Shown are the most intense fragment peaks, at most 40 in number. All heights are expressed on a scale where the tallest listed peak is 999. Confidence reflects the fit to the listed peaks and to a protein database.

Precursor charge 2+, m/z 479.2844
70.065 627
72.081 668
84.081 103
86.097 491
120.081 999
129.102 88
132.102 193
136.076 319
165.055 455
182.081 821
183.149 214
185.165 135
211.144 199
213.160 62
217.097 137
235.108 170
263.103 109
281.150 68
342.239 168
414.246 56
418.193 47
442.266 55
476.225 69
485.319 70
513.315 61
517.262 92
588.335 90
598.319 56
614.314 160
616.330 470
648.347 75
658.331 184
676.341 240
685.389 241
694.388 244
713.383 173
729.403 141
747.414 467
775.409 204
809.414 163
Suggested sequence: SSKDVVPIL
Confidence: almost certain
Chemical formula: C43H76N10O14; Precursor mass error: -0.0 ppm; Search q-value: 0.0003; Protein: Actin-binding protein IPP (IPP, Q9Y573); Location: 73-81; Species: Homo sapiens; Precursor neutral mass: 956.554 Da; Order not shown by the fragments: S1-D4
Marked peaks:
imm(P): 70.065
imm(V): 72.081
imm(K-NH3): 84.081
imm(L/I): 86.097
y(1): 132.102
y(3): 342.239
b(4): 418.193
internal KDVV: 442.266
b(5): 517.262
a(6): 588.335
b(6)-H2O: 598.319
b(6): 616.330
a(7): 685.389
b(7): 713.383

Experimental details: Species listed for the study: Homo sapiens and Human immunodeficiency virus 1. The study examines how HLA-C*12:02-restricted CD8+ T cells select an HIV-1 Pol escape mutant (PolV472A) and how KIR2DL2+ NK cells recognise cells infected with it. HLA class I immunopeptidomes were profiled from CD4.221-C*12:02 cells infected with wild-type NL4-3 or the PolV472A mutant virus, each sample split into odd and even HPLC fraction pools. The sample: strain: CD4.221-C*12:02; material: B lymphoblastoid cells; treatment: HIV-1 NL4-3 PolV472A infection; genotype: virus Pol V472A mutant; time: 3 days post infection; extract: HLA class I peptides (W6/32 immunoprecipitation); fraction: even fraction pool. Protease treatment was omitted before the peptides were measured. Instrument of acquisition: Q Exactive HF.